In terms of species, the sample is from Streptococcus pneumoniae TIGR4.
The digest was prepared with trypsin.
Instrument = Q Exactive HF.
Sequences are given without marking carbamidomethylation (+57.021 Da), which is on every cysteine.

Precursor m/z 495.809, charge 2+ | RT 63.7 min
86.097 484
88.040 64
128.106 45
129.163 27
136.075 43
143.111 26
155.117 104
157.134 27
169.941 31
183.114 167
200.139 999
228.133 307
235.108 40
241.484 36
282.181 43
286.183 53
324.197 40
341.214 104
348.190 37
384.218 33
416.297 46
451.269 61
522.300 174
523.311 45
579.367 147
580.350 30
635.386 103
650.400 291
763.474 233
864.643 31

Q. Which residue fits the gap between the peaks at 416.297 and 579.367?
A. Observed 163.070, residue mass 163.063, matched to tyrosine (Y).

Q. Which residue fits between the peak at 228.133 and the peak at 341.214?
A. A difference of 113.081 is observed; it matches leucine or isoleucine (L/I), residue mass 113.084.

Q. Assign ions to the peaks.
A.
| m/z | ion |
|---|---|
| 200.139 | a2 |
| 86.097 | imm L/I |
| 228.133 | b2 |
| 650.400 | y5 |
| 763.474 | y6 |
| 579.367 | y4 |
| 341.214 | b3 |
| 286.183 | y2-NH3 |
| 416.297 | y3 |
| 136.075 | imm Y |
| 324.197 | b3-NH3 |
| 235.108 | int. AY |
| 348.190 | int. LAY |

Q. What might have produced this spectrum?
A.
* NLLAYLRK - strong, 95%